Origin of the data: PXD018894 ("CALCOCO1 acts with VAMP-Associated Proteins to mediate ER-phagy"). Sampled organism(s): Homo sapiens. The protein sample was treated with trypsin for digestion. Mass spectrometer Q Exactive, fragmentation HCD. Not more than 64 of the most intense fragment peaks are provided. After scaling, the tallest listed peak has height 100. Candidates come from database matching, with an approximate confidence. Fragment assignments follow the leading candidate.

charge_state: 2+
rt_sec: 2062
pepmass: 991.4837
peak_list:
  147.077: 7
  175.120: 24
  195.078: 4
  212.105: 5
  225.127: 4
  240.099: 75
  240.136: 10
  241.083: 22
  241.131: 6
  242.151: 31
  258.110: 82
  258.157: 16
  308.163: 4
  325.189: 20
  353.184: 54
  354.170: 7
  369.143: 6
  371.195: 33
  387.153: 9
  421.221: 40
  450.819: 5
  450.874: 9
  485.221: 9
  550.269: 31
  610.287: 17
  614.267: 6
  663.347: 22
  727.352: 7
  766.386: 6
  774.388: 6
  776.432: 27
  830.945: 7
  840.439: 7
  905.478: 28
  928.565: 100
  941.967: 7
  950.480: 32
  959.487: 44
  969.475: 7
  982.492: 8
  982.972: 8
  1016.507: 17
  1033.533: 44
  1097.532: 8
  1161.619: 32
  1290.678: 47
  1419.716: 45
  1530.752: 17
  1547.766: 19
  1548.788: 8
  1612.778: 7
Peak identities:
175.120 → y1
240.099 → b2-18
241.083 → b2-17
258.110 → b2
258.157 → y2-64
353.184 → b3-18
354.170 → b3-17
369.143 → internal QEE-18
371.195 → b3
387.153 → internal QEE
421.221 → y3-64
485.221 → y3
550.269 → y4-64
610.287 → b5-18
614.267 → y4
663.347 → y5-64
727.352 → y5
776.432 → y6-64
840.439 → y6
905.478 → y7-64
959.487 → precursor-64^2
969.475 → y7
982.492 → precursor-18^2
982.972 → precursor-17^2
1033.533 → y8-64
1097.532 → y8
1290.678 → y10-64
1419.716 → y11-64
Best candidate: EQLQEEKQELLEYM(+15.99)R
Match probability: 0.99
Modified residues: oxidation on M14; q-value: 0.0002; Precursor neutral mass: 1980.953 Da